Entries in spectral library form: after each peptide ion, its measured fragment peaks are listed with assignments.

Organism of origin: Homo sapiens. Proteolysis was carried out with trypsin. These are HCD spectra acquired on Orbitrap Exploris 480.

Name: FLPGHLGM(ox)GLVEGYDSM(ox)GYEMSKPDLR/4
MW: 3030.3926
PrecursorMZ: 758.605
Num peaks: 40
120.0808 100 immonium F
129.1023 7
136.0757 24 immonium Y
175.1188 11 y(1)
193.0970 8
233.1648 100 a(2)
252.1092 15
261.1598 25 b(2)
288.2030 95 y(2)
376.1996 26
390.1968 11
405.2246 9 int(LPGH)
425.7337 7
500.2829 42 y(4)
506.2761 10
598.2929 8 y(10)++
628.3780 9 y(5)
666.3046 12
671.8099 8 y(11)++
683.3272 13 y(12)-CH4SO++
715.3257 18 y(12)++
715.4077 20 y(6)
751.3923 17
772.8389 12 y(13)++
779.3862 23
846.4517 20 y(7)
850.8827 10 y(15)-CH4SO++
878.4551 19
882.8813 20 y(15)++
903.4223 13
924.7526 12
947.4036 15 y(16)++
975.4916 25 y(8)
1007.5006 9
1039.5422 10 b(10)
1138.5614 7 y(9)
1195.5785 21 y(10)
1264.6807 20
1278.6149 7 y(11)-CH4SO
1342.6074 6 y(11)
Probability correct: 0.99

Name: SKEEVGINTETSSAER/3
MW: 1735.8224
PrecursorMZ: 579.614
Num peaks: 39
129.1022 100
130.0499 20
143.1180 22 int(GI-CO)
147.0763 28
171.1129 14 int(GI)
175.1189 41 y(1)
204.0972 14
216.0983 11 int(NT)
216.1345 21 b(2)
231.0980 10 int(TE)
241.0820 9 int(EE-H2O)
259.0928 12 int(EE)
334.1767 8
335.1803 11
345.1783 7 b(3)
355.1615 9
375.1981 15 y(3)
415.1834 7 int(EEVG)
462.2298 27 y(4)
489.2189 9
549.2626 48 y(5)
581.2604 14
630.3121 14 b(6)
650.3104 89 y(6)
666.2866 11
744.3967 12
761.3441 10
762.3459 12
779.3536 23 y(7)
780.3561 27
858.4398 7
863.3950 7
880.3994 10 y(8)
881.4017 15
941.4807 5
977.4337 9
978.4344 11
994.4446 6 y(9)
996.4428 10
Probability correct: 0.99